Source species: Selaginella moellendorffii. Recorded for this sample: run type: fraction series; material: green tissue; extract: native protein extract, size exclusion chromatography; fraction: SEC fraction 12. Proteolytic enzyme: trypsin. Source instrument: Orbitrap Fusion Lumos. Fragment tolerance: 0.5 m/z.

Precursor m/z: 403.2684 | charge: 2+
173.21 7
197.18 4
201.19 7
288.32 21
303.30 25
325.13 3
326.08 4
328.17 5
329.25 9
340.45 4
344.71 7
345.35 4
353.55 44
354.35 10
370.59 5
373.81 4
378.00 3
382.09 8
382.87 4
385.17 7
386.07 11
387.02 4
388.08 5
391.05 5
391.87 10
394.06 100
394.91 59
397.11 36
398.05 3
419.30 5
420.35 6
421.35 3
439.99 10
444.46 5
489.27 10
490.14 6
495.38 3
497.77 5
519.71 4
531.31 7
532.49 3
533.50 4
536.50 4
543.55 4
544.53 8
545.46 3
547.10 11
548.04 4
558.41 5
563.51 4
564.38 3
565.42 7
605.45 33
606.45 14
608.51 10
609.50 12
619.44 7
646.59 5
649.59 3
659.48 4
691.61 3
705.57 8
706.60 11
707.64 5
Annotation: 197.18 = b2+, 394.06 = prec-H2O++, 397.11 = y3+, 398.05 = y3+ isotope, 609.50 = y5+, 659.48 = b6+, 706.60 = y6+, 707.64 = y6+ isotope
Candidates, best first:
1) VPVLIHK (more likely than not, 75%)